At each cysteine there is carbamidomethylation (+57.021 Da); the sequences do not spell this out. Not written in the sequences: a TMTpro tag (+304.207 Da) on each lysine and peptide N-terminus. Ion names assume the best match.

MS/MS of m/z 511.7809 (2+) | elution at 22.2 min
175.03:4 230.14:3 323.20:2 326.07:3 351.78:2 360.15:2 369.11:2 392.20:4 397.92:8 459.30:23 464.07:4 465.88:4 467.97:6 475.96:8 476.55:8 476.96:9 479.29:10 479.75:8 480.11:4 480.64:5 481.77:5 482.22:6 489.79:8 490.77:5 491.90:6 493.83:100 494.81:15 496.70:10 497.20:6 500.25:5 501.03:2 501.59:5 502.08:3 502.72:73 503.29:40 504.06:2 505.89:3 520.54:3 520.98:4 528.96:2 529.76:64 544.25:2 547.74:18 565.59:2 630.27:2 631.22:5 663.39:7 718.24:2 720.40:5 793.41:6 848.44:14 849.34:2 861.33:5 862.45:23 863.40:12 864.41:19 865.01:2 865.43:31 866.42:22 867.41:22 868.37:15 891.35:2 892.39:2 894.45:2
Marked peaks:
- parent-H2O 2+, 502.72
- b6, 848.44
- b2, 479.29
- b4, 663.39
- b5, 720.40
- y6, 631.22
- b1, 392.20
- y1, 175.03
- y5, 544.25
- b6 isotope, 849.34
- y3, 360.15
Best match: SSPSGQR [90%]
Elemental formula: C35[13C]7H72N12[15N]2O15; Monoisotopic mass: 1021.5477 Da; Precursor mass error: -0.5 ppm; Share of listed intensity explained: 18%; Cleavages seen: 5 of 6; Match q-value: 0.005; Residues the ladder does not order: P3-S4

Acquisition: Sample source (organism): Streptomyces formicae. The sample: material: whole-cell biomass; medium: SFM agar; time: 5 days growth. Digestion: trypsin. Instrument: Orbitrap Eclipse, CID. Fragments were measured at unit resolution, so match them within 0.5 m/z.